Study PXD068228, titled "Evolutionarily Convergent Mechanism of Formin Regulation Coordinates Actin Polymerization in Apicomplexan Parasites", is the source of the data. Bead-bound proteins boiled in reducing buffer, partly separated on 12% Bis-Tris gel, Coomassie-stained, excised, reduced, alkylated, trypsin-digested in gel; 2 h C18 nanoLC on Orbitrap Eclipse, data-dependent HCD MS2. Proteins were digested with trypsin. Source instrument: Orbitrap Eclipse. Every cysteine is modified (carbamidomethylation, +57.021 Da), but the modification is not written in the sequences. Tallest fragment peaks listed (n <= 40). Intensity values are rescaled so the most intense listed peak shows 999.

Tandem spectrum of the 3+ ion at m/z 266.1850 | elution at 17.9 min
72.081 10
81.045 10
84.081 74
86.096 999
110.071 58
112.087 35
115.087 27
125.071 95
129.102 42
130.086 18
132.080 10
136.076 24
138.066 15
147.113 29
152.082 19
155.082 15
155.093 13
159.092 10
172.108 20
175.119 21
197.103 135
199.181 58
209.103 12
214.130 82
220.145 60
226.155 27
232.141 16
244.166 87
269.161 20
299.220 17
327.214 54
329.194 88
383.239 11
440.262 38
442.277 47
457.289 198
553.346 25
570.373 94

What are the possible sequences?
ILLGRPK (prob. 98%)

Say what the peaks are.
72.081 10 unassigned
81.045 10 unassigned
84.081 74 immonium K-NH3
86.096 999 immonium L/I
110.071 58 unassigned
112.087 35 immonium R-NH3
115.087 27 unassigned
125.071 95 unassigned
129.102 42 y(1)-H2O
130.086 18 y(1)-NH3
132.080 10 unassigned
136.076 24 unassigned
138.066 15 unassigned
147.113 29 y(1)
152.082 19 unassigned
155.082 15 unassigned
155.093 13 unassigned
159.092 10 unassigned
172.108 20 unassigned
175.119 21 unassigned
197.103 135 unassigned
199.181 58 a(2)
209.103 12 unassigned
214.130 82 GR internal
220.145 60 unassigned
226.155 27 y(2)-H2O
232.141 16 unassigned
244.166 87 y(2)
269.161 20 unassigned
299.220 17 unassigned
327.214 54 LGR internal
329.194 88 unassigned
383.239 11 y(3)-NH3
440.262 38 y(4)-NH3
442.277 47 unassigned
457.289 198 y(4)
553.346 25 y(5)-NH3
570.373 94 y(5)

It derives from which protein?
Obg-like ATPase 1 (TGME49_214350, A0A125YQA6), residues 13 to 19.

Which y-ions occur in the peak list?
y1, y2, y4 and y5.